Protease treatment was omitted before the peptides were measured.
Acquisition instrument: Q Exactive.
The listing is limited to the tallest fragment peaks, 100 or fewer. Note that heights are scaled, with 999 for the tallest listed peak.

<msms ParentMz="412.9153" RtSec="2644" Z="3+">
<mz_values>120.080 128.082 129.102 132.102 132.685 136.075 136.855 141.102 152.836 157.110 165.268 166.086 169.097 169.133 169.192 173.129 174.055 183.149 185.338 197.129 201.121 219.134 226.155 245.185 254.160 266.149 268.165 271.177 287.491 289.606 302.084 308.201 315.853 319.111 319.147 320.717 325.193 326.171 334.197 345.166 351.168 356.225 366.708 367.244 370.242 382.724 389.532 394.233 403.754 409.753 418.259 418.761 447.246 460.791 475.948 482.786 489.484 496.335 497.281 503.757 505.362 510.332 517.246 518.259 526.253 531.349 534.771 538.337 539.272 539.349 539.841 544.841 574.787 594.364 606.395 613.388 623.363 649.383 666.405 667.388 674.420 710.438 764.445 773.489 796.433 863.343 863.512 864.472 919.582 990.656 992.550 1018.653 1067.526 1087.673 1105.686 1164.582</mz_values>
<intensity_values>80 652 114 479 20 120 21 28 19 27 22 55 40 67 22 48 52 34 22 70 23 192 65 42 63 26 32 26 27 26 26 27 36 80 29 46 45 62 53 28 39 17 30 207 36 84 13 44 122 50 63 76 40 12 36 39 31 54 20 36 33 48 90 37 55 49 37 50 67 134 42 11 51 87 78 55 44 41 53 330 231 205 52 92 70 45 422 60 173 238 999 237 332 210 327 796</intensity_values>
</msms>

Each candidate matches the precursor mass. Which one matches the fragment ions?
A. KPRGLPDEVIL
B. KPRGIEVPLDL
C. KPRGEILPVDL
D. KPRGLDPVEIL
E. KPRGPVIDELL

Result: D, KPRGLDPVEIL. Totals of matched b and y ions: 7 for A, 2 for B, 2 for C, 9 for D and 5 for E.

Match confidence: 0.99
Fragment matches:
992.550	b(9)
132.102	y(1)
863.512	b(8)
667.388	b(6)
382.724	b(7)++
226.155	b(2)
326.171	internal LDP
334.197	b(6)++
764.445	b(7)
325.193	b(6)-H2O++
245.185	y(2)
649.383	b(6)-H2O
Probably mixed in: RPLPVSRLVSL (3+), giving y(2) 219.134, b(2) 254.160, b(3) 367.244, y(6) 674.420, y(7) 773.489, b(8) 919.582, b(9) 1018.653, b(10) 1105.686